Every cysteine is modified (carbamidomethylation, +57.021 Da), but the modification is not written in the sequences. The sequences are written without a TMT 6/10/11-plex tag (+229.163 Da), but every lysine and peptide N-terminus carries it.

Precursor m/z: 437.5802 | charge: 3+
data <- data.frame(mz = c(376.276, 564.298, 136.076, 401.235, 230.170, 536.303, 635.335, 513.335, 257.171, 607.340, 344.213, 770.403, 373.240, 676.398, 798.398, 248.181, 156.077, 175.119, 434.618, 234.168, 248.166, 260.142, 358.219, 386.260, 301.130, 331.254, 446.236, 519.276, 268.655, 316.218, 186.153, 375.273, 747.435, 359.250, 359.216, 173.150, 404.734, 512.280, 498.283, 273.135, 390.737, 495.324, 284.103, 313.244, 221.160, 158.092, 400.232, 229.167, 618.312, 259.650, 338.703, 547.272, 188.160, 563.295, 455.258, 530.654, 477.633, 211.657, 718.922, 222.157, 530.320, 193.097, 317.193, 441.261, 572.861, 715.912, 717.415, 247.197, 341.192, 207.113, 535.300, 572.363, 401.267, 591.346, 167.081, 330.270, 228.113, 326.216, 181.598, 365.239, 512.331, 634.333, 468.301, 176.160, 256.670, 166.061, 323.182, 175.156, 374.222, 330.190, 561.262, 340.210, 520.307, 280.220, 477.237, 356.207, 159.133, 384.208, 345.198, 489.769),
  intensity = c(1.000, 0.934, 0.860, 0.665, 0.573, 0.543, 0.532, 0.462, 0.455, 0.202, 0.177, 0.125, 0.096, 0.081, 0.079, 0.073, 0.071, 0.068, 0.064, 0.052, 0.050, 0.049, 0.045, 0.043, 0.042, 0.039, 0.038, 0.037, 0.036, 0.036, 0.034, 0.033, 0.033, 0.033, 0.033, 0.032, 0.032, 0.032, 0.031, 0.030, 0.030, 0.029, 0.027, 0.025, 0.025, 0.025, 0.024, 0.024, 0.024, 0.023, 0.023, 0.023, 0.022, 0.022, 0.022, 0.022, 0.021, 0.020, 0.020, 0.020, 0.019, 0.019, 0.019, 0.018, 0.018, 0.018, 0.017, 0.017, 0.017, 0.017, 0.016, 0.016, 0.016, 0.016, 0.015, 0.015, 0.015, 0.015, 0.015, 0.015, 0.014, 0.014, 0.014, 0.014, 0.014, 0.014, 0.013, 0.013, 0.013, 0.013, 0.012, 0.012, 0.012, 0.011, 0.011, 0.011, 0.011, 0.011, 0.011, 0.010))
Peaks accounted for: 136.076 imm Y; 230.170 intact tag; 257.171 y2 2+; 273.135 internal YH-CO; 301.130 internal YH; 316.218 a1; 330.190 y3-NH3 2+; 338.703 y3 2+; 344.213 b1; 359.250 y1-NH3; 373.240 a2; 374.222 y4 2+; 376.276 y1; 384.208 b2-NH3; 401.235 b2; 495.324 y2-H2O; 513.335 y2; 536.303 a3; 547.272 b3-NH3; 564.298 b3; 607.340 a4; 618.312 b4-NH3; 635.335 b4; 676.398 y3; 747.435 y4; 770.403 a5; 798.398 b5
Best candidate: NGYAYHK
Estimated confidence: 99%
Monoisotopic mass: 1309.7185 Da
Share of listed intensity explained: 80%
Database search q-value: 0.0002
Precursor neutral mass: 1309.719 Da
Stretches of unproven order: none

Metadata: The biological material was derived from Rattus norvegicus. The sample: material: whole brain. Digestion was done with trypsin. Note that the data were acquired on Orbitrap Fusion with HCD fragmentation.